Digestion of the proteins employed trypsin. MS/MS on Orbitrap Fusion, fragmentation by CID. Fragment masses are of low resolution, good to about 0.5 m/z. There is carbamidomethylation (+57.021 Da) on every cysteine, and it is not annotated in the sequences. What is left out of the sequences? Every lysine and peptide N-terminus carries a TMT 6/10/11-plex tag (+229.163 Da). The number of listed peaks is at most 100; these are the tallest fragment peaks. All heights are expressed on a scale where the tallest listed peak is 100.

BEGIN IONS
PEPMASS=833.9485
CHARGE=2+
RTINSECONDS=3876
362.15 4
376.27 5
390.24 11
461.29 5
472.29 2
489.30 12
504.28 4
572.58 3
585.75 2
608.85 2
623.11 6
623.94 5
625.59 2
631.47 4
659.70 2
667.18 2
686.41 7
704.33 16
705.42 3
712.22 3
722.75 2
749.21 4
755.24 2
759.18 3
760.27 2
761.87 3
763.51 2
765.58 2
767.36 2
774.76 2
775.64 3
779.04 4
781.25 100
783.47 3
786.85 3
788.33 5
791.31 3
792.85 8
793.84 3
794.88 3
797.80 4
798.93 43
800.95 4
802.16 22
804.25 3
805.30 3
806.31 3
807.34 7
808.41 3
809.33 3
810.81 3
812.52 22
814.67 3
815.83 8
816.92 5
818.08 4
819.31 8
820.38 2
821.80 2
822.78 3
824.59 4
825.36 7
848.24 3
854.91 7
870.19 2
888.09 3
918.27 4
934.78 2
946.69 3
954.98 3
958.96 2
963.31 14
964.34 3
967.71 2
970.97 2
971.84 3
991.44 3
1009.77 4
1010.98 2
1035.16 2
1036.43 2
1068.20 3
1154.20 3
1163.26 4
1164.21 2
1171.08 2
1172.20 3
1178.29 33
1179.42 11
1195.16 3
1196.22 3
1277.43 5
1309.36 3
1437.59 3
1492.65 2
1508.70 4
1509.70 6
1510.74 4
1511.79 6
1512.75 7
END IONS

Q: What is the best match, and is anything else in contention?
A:
- CVPYVDAEQK: confident, 99%

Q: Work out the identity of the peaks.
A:
y1 376.27
y2 504.28
y4 704.33
y5 819.31
y8 1178.29
b1 390.24
b2 489.30
b4 749.21
b5 848.24
b6 963.31
y4-H2O 686.41
y5-NH3 802.16
a1 362.15
a2 461.29
y4+i 705.42
b6+i 964.34
y8+i 1179.42

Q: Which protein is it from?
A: Disintegrin and metalloproteinase domain-containing protein 17 (ADAM17, P78536), residues 611 to 620.

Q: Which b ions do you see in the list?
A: b1, b2, b4, b5 and b6.

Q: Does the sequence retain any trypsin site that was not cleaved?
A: No missed sites.